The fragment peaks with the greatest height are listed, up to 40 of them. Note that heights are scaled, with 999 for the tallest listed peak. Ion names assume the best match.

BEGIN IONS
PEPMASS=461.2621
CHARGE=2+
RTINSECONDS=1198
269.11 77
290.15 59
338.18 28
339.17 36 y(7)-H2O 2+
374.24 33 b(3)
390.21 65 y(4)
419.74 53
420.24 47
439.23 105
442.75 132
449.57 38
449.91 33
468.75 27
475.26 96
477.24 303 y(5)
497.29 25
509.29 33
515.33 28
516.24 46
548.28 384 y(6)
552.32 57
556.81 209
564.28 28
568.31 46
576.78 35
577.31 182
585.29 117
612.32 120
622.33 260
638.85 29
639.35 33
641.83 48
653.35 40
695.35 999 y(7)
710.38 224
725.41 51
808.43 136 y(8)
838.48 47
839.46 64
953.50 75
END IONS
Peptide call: ILFASGSAR (high)
PTMs: none
Error: +1.8 ppm
Explained intensity: 44%
Bonds covered: 5 of 8
Protein match: Chemotaxis protein MotB (MXAN_0855, Q1DE07)
Protein positions: 158-166
Taxon: Myxococcus xanthus
Measured neutral mass: 920.510 Da
Residues the ladder does not order: G6-R9
Probably mixed in: NLSLDKGTLTYR [z=3] - y(2) 338.18 | y(3) 439.23 | y(4) 552.32 | y(6) 710.38 | y(7) 838.48 | y(8) 953.50

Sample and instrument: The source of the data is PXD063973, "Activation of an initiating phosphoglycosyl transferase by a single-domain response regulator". Sample origin: Myxococcus xanthus DK 1622. Digestion protease: trypsin. Fragmentation by HCD; spectra measured on Orbitrap Exploris 480.